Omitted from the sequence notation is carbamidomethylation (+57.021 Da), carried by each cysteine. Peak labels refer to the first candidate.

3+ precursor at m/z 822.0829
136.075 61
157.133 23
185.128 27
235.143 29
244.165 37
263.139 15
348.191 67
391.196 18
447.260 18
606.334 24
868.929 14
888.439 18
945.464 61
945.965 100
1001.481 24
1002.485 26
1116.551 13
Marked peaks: y2 = 244.165 | y9 = 888.439 | y11 = 1116.551 | y19++ = 945.464 | b2 = 185.128 | b3 = 348.191 | b4 = 447.260 | b20-H2O++ = 1002.485 | a2 = 157.133 | int. YV-CO = 235.143 | int. YV = 263.139 | int. YVQ = 391.196 | imm Y = 136.075 | y19++ isotope = 945.965
Best match: AIYVQPGGGYDKVEVGTSEAQAPK
ID confidence: highly likely
Modified residues: none | Elemental formula: C109H170N28O37 | Calculated mass: 2463.2282 Da | Mass error: -0.5 ppm | Matched intensity: 89% | Bond coverage: 7 of 23 | Residues whose order the peaks leave open: A1-I2, P6-V13, E14-V15, G16-A22, P23-K24

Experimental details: The sample: material: biological traces on historical clothing; extract: SDS-PAGE single band, trypsin digest. Peptides were generated by digestion with trypsin. The data come from Orbitrap Astral.